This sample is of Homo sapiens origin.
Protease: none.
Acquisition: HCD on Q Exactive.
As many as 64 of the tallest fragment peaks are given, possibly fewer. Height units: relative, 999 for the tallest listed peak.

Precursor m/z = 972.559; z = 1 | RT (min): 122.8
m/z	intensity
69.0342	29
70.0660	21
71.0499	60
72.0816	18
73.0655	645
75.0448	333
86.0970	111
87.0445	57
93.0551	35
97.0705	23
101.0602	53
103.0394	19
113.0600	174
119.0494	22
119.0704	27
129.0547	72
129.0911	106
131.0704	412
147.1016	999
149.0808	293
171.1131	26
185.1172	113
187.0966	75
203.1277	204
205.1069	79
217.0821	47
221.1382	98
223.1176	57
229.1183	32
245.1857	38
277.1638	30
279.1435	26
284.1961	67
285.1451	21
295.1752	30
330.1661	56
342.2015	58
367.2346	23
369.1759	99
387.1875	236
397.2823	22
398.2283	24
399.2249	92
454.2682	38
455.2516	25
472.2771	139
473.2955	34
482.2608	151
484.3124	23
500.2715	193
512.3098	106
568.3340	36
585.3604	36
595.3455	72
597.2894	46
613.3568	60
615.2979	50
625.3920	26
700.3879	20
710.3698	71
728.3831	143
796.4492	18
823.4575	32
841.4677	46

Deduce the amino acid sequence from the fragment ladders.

Precursor: m/z 972.559; charge: 1+; neutral mass: 971.552 Da.

b series | from N-terminus | start H+ (1.007):
b2 217.0821: +216.0748 = a gap that fits C + L/I, or D + T, or E + S (order open)
b3 330.1661: +113.0840 = L/I
b4 387.1875: +57.0214 = G
b5 500.2715: +113.0840 = L/I
b6 613.3568: +113.0853 = L/I
b7 728.3831: +115.0263 = D
b8 841.4677: +113.0846 = L/I
Last b -> MH+ - H2O (whole peptide): 113.08 = L/I

That gives [216.0748 Da]LGLLDLL; these steps do not settle the rest. Mass does not tell L from I, so L stands for either.

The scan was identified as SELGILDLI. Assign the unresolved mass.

216.0748 Da is SE, whose residues add up to 216.075.
Peptide mass: 971.554 Da (calculated).

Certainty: 0.99
Ions assigned: y2 245.1857, y4 473.2955, b2 217.0821, b3 330.1661, b4 387.1875, b5 500.2715, b6 613.3568, b7 728.3831, b8 841.4677, y3-H2O 342.2015, y6-H2O 625.3920, b4-H2O 369.1759, b5-H2O 482.2608, b6-H2O 595.3455, b7-H2O 710.3698, b8-H2O 823.4575, a5 472.2771, a6 585.3604, a7 700.3879, internal-LGI 284.1961, internal-LGIL 397.2823, internal-GILD 399.2249, immonium L/I 86.0970